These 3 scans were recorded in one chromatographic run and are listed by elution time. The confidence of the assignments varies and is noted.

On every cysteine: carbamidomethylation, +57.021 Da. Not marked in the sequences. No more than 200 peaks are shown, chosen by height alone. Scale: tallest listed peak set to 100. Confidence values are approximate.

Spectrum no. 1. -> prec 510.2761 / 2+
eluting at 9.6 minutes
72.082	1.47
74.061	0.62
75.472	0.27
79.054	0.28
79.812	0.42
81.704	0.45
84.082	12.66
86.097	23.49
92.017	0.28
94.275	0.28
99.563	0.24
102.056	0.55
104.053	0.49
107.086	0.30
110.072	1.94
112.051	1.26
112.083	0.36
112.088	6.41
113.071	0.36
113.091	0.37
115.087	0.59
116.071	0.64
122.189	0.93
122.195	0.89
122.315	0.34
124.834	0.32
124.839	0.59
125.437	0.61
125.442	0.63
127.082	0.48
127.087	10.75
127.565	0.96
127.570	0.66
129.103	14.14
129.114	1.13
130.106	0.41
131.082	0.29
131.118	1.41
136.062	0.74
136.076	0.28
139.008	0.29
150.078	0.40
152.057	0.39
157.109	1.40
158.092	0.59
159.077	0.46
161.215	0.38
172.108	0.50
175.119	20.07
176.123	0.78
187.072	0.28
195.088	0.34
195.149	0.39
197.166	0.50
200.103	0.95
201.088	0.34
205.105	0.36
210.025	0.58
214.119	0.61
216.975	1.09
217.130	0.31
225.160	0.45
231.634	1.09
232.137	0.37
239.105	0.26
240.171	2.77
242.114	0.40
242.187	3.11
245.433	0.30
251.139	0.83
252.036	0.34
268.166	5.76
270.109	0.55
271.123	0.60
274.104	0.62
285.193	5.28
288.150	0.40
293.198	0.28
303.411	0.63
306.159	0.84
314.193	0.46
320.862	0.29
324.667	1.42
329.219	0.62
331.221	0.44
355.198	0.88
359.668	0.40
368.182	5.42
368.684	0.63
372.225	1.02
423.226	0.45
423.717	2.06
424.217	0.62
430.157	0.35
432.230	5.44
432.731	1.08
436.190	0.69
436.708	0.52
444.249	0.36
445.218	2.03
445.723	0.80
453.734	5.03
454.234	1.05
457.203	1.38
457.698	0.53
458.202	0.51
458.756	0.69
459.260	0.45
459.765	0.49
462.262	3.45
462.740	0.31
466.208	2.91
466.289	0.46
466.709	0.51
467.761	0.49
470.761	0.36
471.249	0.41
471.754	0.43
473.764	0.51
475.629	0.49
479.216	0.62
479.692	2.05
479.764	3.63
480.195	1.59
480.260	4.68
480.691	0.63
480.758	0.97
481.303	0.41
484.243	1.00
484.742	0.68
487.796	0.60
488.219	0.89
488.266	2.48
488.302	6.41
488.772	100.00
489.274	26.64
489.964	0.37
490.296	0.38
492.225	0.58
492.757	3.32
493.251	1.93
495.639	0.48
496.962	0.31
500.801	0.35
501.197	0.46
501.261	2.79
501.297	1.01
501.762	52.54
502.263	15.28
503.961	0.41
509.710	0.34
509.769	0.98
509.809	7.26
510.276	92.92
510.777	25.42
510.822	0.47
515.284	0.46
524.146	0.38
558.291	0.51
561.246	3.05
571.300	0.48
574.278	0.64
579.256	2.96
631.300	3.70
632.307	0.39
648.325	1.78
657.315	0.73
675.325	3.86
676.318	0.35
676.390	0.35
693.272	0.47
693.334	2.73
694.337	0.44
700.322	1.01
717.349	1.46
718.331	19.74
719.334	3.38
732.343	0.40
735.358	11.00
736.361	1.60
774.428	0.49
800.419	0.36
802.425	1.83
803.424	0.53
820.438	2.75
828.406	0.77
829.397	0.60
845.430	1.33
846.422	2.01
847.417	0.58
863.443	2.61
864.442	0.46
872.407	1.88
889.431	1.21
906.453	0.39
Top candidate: LK(carb)SGEMRR (45%); alternatively (carb)-LKSGEMRR (40%)
Too few site-determining ions to place the modification firmly.
Protein: Large ribosomal subunit protein uL2 (rplB, A0A0S4KQJ1)
Fragment annotation for the leading candidate: 510.28 [parent²⁺] | 501.76 [parent-NH3²⁺] | 510.78 [parent²⁺+i] | 86.10 [Imm-L/I] | 175.12 [y1] | 718.33 [y6-NH3] | 502.26 [parent-NH3²⁺+i] | 735.36 [y6] | 112.09 [Imm-R-NH3] | 268.17 [b2-NH3] | 368.18 [y6²⁺] | 285.19 [b2] | 453.73 [y7²⁺] | 631.30 [y5-NH3] | 462.26 [y3] | 719.33 [y6-NH3+i] | 445.22 [y7-NH3²⁺] | 648.33 [y5] | 736.36 [y6+i] | 717.35 [y6-H2O] | 324.67 [y5²⁺] | 157.11 [y1-H2O] | 845.43 [b7] | 889.43 [y7-NH3] | 129.11 [Imm-R] | 454.23 [y7²⁺+i] | 372.23 [b3] | 355.20 [b3-NH3] | 445.72 [y7-NH3²⁺+i] | 176.12 [y1+i] | 828.41 [b7-NH3] | 574.28 [y4-NH3] | 368.68 [y6²⁺+i] | 274.10 [internal-SGE] | 158.09 [y1-NH3] | 102.06 [Imm-E] | 558.29 [b5] | 104.05 [Imm-M] | 314.19 [y2-NH3] | 159.08 [internal-GE-CO] | 331.22 [y2] | 288.15 [internal-MR] | 359.67 [y6-NH3²⁺] | 906.45 [y7] | 632.31 [y5-NH3+i] | 113.09 [Imm-R-NH3+i] | 444.25 [y3-H2O] | 187.07 [internal-GE]

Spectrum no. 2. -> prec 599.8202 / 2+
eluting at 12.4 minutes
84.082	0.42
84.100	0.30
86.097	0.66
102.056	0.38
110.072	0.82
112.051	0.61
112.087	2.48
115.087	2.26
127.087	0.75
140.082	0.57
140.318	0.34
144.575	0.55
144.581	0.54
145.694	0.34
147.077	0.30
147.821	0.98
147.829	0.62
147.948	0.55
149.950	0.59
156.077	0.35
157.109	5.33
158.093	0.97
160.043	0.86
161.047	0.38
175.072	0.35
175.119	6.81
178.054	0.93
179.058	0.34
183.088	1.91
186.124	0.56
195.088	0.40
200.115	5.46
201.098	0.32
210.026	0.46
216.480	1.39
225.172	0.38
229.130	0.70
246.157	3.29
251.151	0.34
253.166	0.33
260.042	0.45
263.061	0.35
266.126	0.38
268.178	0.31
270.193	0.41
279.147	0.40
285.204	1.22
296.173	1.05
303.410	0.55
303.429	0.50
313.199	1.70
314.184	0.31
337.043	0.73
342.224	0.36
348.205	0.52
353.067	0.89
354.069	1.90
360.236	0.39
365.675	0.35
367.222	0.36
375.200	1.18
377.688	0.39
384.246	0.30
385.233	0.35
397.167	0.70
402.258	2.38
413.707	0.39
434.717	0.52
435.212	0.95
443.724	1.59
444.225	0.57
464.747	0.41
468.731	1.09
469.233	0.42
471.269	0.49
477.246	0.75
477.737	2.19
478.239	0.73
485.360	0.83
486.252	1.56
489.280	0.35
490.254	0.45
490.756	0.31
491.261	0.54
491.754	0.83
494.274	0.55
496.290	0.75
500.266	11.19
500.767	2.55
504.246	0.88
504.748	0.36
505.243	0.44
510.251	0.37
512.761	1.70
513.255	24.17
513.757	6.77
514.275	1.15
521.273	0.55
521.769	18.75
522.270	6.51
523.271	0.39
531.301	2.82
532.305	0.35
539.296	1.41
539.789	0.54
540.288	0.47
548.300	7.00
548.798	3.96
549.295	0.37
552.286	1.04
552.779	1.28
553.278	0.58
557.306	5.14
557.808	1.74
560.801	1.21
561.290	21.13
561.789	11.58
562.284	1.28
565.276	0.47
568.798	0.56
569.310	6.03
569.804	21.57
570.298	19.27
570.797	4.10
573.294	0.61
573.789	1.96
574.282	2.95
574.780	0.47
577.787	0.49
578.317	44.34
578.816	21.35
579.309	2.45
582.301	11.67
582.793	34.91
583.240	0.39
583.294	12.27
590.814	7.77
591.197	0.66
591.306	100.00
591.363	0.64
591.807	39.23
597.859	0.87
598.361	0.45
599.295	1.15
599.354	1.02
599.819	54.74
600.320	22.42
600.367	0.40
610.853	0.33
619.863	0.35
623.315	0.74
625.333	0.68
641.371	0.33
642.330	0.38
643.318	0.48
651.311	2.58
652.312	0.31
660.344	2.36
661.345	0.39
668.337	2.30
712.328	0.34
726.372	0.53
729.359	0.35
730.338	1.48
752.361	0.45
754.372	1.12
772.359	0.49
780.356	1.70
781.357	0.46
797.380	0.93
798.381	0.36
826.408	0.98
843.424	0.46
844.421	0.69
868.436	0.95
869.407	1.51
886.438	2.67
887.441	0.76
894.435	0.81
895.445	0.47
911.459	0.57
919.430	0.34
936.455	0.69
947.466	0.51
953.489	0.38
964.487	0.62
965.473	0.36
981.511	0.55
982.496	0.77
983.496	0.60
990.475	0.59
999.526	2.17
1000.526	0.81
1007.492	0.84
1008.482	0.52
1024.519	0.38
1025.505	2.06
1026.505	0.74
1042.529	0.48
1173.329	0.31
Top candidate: (carb)-RLPEEERAR (85%)
Precursor mass error: +3.7 ppm
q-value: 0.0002
Protein: Chlorite dismutase (cld, A0A0S4KKY5)
Fragment annotation: 591.31 [parent-NH3²⁺] | 599.82 [parent²⁺] | 591.81 [parent-NH3²⁺+i] | 600.32 [parent²⁺+i] | 500.27 [y8²⁺] | 590.81 [parent-H2O²⁺] | 175.12 [y1] | 200.12 [b1] | 157.11 [y1-H2O] | 246.16 [y2] | 531.30 [y4] | 886.44 [y7] | 651.31 [b5-NH3] | 500.77 [y8²⁺+i] | 112.09 [Imm-R-NH3] | 402.26 [y3] | 660.34 [y5] | 668.34 [b5] | 999.53 [y8] | 313.20 [b2] | 512.76 [b8²⁺] | 780.36 [b6-NH3] | 443.72 [y7²⁺] | 869.41 [y7-NH3] | 539.30 [b4] | 285.20 [a2] | 514.28 [y4-NH3] | 468.73 [b7-NH3²⁺] | 296.17 [b2-NH3] | 158.09 [y1-NH3] | 868.44 [y7-H2O] | 435.21 [y7-NH3²⁺] | 797.38 [b6] | 504.25 [b8-NH3²⁺] | 1007.49 [b8-NH3] | 491.75 [y8-NH3²⁺] | 1000.53 [y8+i] | 982.50 [y8-NH3] | 887.44 [y7+i] | 477.25 [b7²⁺] | 229.13 [y2-NH3] | 936.46 [b7-NH3] | 86.10 [Imm-L/I] | 983.50 [y8-NH3+i] | 444.23 [y7²⁺+i] | 981.51 [y8-H2O] | 491.26 [y8-H2O²⁺] | 434.72 [y7-H2O²⁺] | 772.36 [y6-NH3] | 643.32 [y5-NH3] | 781.36 [b6-NH3+i] | 469.23 [internal-LPEE] | 661.35 [y5+i] | 102.06 [Imm-E] | 642.33 [y5-H2O] | 953.49 [b7] | 1024.52 [b8] | 798.38 [b6+i] | 504.75 [b8-NH3²⁺+i] | 385.23 [y3-NH3] | 532.31 [y4+i] | 712.33 [internal-PEEERA] | 652.31 [b5-NH3+i] | 384.25 [y3-H2O]

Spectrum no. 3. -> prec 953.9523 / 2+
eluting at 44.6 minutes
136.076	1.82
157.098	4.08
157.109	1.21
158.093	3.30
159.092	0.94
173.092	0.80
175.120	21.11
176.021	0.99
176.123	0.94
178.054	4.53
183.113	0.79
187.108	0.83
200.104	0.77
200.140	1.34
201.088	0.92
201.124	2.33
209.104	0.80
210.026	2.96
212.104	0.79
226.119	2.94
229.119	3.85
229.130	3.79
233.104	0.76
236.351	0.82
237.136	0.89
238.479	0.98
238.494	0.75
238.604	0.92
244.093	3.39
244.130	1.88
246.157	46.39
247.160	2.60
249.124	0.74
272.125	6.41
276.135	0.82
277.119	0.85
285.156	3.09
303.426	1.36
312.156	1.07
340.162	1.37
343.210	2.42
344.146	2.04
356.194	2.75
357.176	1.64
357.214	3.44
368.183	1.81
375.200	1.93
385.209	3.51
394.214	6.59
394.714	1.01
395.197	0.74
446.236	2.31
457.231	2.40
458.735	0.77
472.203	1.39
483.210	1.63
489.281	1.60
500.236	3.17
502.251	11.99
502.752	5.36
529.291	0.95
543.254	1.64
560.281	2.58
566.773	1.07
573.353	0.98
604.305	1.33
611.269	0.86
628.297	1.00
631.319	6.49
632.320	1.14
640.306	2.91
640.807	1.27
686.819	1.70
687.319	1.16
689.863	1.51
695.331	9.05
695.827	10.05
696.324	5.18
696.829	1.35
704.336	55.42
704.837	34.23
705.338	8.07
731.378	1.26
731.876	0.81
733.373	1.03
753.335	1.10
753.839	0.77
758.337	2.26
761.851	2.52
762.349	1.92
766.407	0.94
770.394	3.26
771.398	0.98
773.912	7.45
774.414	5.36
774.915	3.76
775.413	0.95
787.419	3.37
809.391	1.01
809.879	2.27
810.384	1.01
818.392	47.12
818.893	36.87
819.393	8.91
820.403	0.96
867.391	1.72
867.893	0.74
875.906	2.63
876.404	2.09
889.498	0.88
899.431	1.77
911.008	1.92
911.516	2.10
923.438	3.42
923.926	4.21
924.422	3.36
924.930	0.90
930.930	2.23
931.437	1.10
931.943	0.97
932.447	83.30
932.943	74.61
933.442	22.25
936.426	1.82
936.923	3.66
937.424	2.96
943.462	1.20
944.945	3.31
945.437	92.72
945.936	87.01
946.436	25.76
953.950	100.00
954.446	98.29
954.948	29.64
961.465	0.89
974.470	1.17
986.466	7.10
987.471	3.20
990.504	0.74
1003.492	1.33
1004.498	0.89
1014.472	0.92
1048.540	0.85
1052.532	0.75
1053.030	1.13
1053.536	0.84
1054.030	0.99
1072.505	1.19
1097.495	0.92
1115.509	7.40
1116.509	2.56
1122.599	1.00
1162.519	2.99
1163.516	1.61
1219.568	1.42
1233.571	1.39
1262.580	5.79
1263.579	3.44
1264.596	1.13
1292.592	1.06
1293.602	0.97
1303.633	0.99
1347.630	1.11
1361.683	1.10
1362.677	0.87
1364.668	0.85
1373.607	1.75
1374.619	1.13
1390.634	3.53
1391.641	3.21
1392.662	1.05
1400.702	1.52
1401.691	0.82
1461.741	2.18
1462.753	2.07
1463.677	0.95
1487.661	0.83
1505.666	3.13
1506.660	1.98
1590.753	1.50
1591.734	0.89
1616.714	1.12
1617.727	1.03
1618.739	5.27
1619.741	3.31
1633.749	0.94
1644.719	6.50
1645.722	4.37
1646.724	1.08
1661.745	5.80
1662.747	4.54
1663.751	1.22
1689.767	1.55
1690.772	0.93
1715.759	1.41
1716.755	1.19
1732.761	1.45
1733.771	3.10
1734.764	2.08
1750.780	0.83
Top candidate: (carb)-LDLDQFESERANAEAR (85%)
Precursor mass error: +4.4 ppm
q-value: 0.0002
Protein: Outer membrane protein OprM (oprM, A0A0S4KS28)
Fragment annotation: 953.95 [parent²⁺] | 954.45 [parent²⁺+i] | 945.44 [parent-NH3²⁺] | 945.94 [parent-NH3²⁺+i] | 704.34 [y12²⁺] | 818.39 [y14²⁺] | 246.16 [y2] | 818.89 [y14²⁺+i] | 704.84 [y12²⁺+i] | 954.95 [parent²⁺+2i] | 946.44 [parent-NH3²⁺+2i] | 175.12 [y1] | 502.25 [y9²⁺] | 695.83 [y12-NH3²⁺] | 695.33 [y12-H2O²⁺] | 819.39 [y14²⁺+2i] | 705.34 [y12²⁺+2i] | 1115.51 [y10-NH3] | 986.47 [y9-NH3] | 1644.72 [b14-NH3] | 631.32 [y6] | 272.13 [b2] | 1661.75 [b14] | 1262.58 [y11-NH3] | 502.75 [y9²⁺+i] | 1618.74 [y14-NH3] | 696.32 [y12-NH3²⁺+i] | 1662.75 [b14+i] | 1645.72 [b14-NH3+i] | 157.10 [b1] | 229.12 [internal-DL] | 229.13 [y2-NH3] | 1390.63 [y12-NH3] | 385.21 [b3] | 357.21 [a3] | 1263.58 [y11-NH3+i] | 244.09 [internal-DQ] | 787.42 [y7] | 944.95 [parent-H2O²⁺] | 1619.74 [y14-NH3+i] | 158.09 [y1-NH3] | 770.39 [y7-NH3] | 1391.64 [y12-NH3+i] | 987.47 [y9-NH3+i] | 500.24 [b4] | 1505.67 [y13-NH3] | 1733.77 [y15-NH3] | 640.31 [y11²⁺] | 875.91 [y15²⁺] | 247.16 [y2+i] | 560.28 [y5] | 1116.51 [y10-NH3+i] | 761.85 [y13²⁺] | 201.12 [internal-DL-CO] | 446.24 [y4] | 809.88 [y14-NH3²⁺] | 758.34 [b6-NH3] | 876.40 [y15²⁺+i] | 1734.76 [y15-NH3+i] | 344.15 [internal-DLD] | 1506.66 [y13-NH3+i] | 375.20 [y3] | 762.35 [y13²⁺+i] | 244.13 [a2] | 899.43 [y8-NH3] | 867.39 [y15-NH3²⁺] | 543.25 [y5-NH3] | 357.18 [internal-LDQ] | 1715.76 [b15-NH3] | 472.20 [internal-DLDQ] | 696.83 [y12-NH3²⁺+2i] | 1003.49 [y9] | 640.81 [y11²⁺+i] | 1663.75 [b14+2i] | 157.11 [y1-H2O] | 1716.76 [b15-NH3+i] | 632.32 [y6+i] | 1347.63 [b11] | 753.34 [y13-NH3²⁺] | 1646.72 [b14-NH3+2i] | 566.77 [y10²⁺] | 810.38 [y14-NH3²⁺+i] | 809.39 [y14-H2O²⁺] | 628.30 [b5] | 771.40 [y7-NH3+i] | 1633.75 [a14] | 176.12 [y1+i] | 201.09 [internal-AE] | 1004.50 [y9+i] | 611.27 [b5-NH3] | 277.12 [internal-FE] | 276.14 [internal-QF] | 173.09 [internal-AE-CO] | 458.74 [y8²⁺] | 753.84 [y13-NH3²⁺+i] | 867.89 [y15-NH3²⁺+i] | 249.12 [internal-FE-CO]

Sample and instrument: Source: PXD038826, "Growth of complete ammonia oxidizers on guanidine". Taxon: Candidatus Nitrospira inopinata. The sample was digested using trypsin. Fragmentation was carried out by HCD, with Q Exactive HF as the instrument.